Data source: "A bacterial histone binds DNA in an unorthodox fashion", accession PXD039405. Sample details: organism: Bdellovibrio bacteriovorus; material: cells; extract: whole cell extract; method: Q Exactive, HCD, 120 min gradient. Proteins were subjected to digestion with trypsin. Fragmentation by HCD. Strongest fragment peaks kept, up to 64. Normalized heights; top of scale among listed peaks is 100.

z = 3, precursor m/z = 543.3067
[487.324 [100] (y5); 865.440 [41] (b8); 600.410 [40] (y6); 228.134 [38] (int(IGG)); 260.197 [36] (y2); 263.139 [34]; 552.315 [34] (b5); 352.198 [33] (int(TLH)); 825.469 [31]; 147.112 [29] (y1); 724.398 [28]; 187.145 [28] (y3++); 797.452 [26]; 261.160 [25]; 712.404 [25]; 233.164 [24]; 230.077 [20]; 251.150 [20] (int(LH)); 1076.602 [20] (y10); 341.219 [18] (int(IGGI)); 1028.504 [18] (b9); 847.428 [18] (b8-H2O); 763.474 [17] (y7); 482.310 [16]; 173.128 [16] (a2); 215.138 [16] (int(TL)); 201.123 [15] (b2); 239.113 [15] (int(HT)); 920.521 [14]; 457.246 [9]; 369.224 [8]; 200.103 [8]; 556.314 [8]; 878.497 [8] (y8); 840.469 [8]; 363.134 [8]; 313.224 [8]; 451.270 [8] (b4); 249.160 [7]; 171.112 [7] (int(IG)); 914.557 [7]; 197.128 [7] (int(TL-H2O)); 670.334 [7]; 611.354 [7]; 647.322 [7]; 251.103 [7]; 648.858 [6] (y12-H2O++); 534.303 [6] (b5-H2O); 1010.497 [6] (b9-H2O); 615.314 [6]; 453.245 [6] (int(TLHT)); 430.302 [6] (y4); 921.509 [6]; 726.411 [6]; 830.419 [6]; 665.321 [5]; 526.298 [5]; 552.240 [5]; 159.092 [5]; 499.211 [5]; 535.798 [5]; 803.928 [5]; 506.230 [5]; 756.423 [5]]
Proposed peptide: VTLHTPTDYIGGILK, almost certain
Molecular formula: C75H122N18O22
Calculated monoisotopic mass: 1626.8981 Da
Error: +0.1 ppm
Intensity explained: 60%
Species: Bdellovibrio bacteriovorus
Neutral mass: 1626.898 Da
Order not fixed by the main ion series: V1-T2, L3-H4, P6-T7